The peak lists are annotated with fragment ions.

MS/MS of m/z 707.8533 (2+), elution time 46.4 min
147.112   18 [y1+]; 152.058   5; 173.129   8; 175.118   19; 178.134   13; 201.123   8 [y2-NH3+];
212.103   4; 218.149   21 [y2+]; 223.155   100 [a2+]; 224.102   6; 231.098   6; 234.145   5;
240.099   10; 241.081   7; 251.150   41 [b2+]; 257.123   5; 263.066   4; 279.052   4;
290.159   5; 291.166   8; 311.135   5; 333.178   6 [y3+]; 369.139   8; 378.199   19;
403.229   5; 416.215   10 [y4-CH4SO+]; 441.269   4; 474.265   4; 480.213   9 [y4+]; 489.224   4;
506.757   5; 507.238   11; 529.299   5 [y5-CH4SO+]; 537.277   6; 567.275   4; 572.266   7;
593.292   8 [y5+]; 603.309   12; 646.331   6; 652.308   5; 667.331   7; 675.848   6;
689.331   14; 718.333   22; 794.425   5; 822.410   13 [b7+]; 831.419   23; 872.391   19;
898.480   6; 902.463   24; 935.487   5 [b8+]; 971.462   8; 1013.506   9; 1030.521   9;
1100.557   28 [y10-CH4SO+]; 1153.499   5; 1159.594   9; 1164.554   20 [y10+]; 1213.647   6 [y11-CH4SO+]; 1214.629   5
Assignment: HISEQNLLM[Oxidation]DAK (confidence 99%)
Molecular formula: C59H99N17O21S; Theoretical neutral mass: 1413.6922 Da; Backbone bonds with an ion: 6 of 11; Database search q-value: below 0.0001; Taxon: Cupriavidus metallidurans; Measured neutral mass: 1413.692 Da; Residues the ladder does not order: H1-I2, S3-L7
Probably co-isolated: EEQQAIDEAIDR (2+), giving y1+ 175.118, y3+ 403.229, y4+ 474.265, y5+ 603.309, y6+ 718.333, y7+ 831.419, y9+ 1030.521

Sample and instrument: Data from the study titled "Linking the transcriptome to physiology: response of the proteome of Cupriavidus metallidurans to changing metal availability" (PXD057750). organism=Cupriavidus metallidurans CH34. Experimental condition: medium: Tris-buffered mineral salt medium with sodium gluconate. Proteolytic enzyme: trypsin. The instrument was Orbitrap Exploris 480, and the fragmentation method was HCD.